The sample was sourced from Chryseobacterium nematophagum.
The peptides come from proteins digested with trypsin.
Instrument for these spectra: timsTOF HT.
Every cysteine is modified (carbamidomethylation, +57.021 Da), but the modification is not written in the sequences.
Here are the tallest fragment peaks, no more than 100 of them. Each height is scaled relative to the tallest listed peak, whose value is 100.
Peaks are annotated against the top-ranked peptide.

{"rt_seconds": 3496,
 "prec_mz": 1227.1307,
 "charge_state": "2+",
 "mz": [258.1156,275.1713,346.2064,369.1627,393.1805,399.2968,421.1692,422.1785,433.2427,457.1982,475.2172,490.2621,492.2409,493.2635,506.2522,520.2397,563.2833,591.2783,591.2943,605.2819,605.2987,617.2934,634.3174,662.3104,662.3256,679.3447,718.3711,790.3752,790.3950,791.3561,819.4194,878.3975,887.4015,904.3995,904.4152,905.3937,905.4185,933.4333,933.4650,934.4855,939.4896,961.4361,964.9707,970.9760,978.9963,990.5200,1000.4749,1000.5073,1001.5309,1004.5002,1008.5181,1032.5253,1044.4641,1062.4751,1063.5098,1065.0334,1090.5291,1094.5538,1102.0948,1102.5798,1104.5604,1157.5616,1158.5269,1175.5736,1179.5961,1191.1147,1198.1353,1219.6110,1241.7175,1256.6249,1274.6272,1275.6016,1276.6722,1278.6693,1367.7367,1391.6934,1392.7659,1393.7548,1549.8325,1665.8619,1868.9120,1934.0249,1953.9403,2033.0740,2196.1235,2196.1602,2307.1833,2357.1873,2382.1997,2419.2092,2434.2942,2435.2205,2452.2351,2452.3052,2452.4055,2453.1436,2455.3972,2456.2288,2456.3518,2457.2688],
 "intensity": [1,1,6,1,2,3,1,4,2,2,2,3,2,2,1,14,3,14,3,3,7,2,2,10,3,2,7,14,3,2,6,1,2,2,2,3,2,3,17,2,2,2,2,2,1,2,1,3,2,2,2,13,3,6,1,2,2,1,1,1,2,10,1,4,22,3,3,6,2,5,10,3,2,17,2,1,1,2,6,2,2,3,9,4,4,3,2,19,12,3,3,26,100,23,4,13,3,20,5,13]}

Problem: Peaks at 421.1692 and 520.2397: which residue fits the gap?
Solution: gap=99.0705; residue=valine (V); residue mass=99.0684

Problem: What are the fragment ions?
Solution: y3 +AGK (275.1713); y4 +A (346.2064); y5 +S (433.2427); y6 +G (490.2621); y7 +D (605.2819); y8 +L (718.3711); y9 +T (819.4194); y10 +N (933.4650); y11 +V (1032.5253); y12 +F (1179.5961); y13 +V (1278.6693); y16 +GTI (1549.8325); y20 (1934.0249); y21 +V (2033.0740); y22 +Y (2196.1235); b4 (421.1692); b5 +V (520.2397); b6 +A (591.2783); b7 +A (662.3104); b8 +Q (790.3752); b9 +N (904.4152); b10 +G (961.4361); b11 +T (1062.4751); b12 +I (1175.5736); b13 +V (1274.6272); y21-NH3(2+) (1008.5181); b9-NH3 (887.4015); b11-H2O (1044.4641); b12-H2O (1157.5616); b12-NH3 (1158.5269); b13-H2O (1256.6249); a5 (492.2409); a6 (563.2833); a7 (634.3174)

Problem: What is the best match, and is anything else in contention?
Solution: DAAYVAAQNGTIVFVNTLDGSAAGK
Match probability: 0.99